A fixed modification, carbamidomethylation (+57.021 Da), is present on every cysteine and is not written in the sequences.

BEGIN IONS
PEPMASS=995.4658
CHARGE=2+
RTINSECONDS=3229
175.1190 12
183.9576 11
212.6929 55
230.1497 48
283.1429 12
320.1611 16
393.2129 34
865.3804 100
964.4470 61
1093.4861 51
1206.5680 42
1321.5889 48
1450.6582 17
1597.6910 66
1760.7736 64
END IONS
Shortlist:
1. TKYFEDLEVGQEASMSR	secure, 99%
Backbone bonds with an ion: 9 of 16 | Precursor neutral mass: 1988.917 Da
Annotation:
  175.1190 y1
  230.1497 b2
  393.2129 b3
  865.3804 y8
  964.4470 y9
  1093.4861 y10
  1206.5680 y11
  1321.5889 y12
  1450.6582 y13
  1597.6910 y14
  1760.7736 y15

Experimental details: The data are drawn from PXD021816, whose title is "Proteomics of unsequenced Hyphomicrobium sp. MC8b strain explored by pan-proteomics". Source species: Hyphomicrobium sp. MC8b. Sample conditions: strain: MC8b; material: cells; medium: mineral minimal medium; time: exponential phase; genome: PRJEB40967. The enzyme used for digestion was trypsin. Instrument = Q Exactive HF.